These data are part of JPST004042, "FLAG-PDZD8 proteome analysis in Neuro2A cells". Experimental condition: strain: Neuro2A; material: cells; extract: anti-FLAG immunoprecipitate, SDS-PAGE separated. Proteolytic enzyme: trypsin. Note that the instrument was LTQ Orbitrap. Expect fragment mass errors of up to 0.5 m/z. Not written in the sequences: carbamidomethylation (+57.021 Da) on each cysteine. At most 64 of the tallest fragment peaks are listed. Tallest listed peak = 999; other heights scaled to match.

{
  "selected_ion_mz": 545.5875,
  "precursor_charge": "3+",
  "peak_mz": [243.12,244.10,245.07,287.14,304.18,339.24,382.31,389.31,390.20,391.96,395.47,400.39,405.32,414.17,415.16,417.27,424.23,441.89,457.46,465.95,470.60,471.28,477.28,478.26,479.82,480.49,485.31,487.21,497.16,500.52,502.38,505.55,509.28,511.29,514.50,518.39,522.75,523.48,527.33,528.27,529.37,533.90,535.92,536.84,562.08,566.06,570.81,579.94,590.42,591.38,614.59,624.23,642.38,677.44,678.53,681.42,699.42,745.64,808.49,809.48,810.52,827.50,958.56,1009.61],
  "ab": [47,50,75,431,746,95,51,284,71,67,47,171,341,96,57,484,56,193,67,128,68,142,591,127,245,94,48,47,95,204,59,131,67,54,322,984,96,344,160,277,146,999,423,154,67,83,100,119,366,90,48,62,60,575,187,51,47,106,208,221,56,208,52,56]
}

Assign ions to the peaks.
y4 = 477.28, y5 = 590.42, y6 = 677.44, y6++ = 339.24, y7 = 808.49, b5 = 642.38, b6 = 699.42, b7 = 827.50, b7++ = 414.17, b8 = 958.56, b8++ = 479.82, b9++ = 523.48, b10++ = 579.94, b6-H2O = 681.42, b7-H2O = 809.48, b9-H2O++ = 514.50, b10-H2O++ = 570.81, y4 iso1 = 478.26, y5 iso1 = 591.38, y6 iso1 = 678.53, b7-H2O iso1 = 810.52

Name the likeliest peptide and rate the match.
EEHFVGQMSLSENK - secure

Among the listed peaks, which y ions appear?
y4, y5, y6 and y7.